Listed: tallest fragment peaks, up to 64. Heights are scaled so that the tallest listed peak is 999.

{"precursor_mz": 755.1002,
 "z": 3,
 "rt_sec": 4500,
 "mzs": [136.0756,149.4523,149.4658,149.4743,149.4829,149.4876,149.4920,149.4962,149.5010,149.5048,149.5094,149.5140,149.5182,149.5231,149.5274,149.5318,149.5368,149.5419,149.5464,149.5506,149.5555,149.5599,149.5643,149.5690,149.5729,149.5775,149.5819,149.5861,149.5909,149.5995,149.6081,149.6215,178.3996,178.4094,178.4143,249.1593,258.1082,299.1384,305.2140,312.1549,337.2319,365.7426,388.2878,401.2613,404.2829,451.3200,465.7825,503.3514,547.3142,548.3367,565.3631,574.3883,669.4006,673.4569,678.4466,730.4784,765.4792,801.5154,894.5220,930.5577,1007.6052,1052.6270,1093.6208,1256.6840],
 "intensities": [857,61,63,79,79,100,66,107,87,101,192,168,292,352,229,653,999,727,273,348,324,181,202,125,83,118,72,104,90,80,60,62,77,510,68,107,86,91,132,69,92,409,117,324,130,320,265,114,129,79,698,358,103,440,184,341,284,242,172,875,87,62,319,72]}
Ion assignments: y1 451.32 | y2 565.36 | y3 678.45 | y4 765.48 | y5 894.52 | y6 1007.61 | b1 404.28 | b2 503.35 | b3 574.39 | b4 673.46 | b5 730.48 | b6 801.52 | b7 930.56 | b8 1093.62 | b9 1256.68 | y2-NH3 548.34 | int. GAE 258.11 | imm. Y 136.08 | whole tag 305.21
Candidate: [TMTpro]-VVAVGAEYYLESLNK[TMTpro] 99%
Calculated monoisotopic mass: 2262.2757 Da
Error: +1.4 ppm
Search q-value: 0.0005
Species: Homo sapiens
Neutral mass: 2262.279 Da
Specificity: one end was not made by the enzyme

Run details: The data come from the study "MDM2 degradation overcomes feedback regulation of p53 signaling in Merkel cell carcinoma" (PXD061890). The sample is from Homo sapiens. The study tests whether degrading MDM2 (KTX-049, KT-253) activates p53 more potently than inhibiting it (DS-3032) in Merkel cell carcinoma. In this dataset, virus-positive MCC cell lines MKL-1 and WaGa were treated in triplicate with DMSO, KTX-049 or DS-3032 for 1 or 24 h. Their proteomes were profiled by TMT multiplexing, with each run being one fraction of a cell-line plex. Protease: trypsin. Instrument and fragmentation method: Orbitrap Fusion Lumos, HCD.